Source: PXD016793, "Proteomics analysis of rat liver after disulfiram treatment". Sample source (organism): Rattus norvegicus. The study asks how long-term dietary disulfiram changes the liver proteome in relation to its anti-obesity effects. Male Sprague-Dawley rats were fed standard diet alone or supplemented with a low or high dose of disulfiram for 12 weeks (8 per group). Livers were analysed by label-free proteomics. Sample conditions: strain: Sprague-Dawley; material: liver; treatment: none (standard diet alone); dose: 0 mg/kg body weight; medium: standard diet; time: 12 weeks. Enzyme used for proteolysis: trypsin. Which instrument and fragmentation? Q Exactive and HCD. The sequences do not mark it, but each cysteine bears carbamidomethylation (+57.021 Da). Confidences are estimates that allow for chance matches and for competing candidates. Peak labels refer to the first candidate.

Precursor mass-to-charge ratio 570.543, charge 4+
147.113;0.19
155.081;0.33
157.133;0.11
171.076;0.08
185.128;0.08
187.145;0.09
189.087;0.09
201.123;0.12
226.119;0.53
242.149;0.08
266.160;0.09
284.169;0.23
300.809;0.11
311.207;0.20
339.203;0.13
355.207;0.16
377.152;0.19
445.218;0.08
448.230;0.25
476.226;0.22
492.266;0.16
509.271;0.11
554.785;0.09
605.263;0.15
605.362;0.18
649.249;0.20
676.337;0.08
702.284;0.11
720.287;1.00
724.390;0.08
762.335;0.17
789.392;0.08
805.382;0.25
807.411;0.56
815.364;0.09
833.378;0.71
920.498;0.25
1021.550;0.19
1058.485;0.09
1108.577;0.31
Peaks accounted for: 147.11 = y1 | 155.08 = internal PG | 157.13 = internal AL-28 | 171.08 = internal ST-18 | 185.13 = internal AL | 189.09 = internal ST | 201.12 = internal LS | 226.12 = internal PGA | 242.15 = internal GAL | 266.16 = y2-18 | 284.17 = y2 | 339.20 = internal LPGA | 355.21 = y3 | 377.15 = b4 | 448.23 = a5 | 476.23 = b5 | 492.27 = y4 | 554.79 = y10(2+) | 605.26 = b6 | 605.36 = y5 | 702.28 = b7-18 | 720.29 = b7 | 789.39 = y7-18 | 805.38 = a8 | 807.41 = y7 | 815.36 = b8-18 | 833.38 = b8 | 920.50 = y8 | 1021.55 = y9 | 1058.49 = b11 | 1108.58 = y10
Best candidate: AAD(-18.01)HVEDLPGALSTLSDLHAHK
Certainty: probable
Next best: none close
Theoretical neutral mass: 2278.1342 Da
Explained intensity: 86%
Neutral mass: 2278.143 Da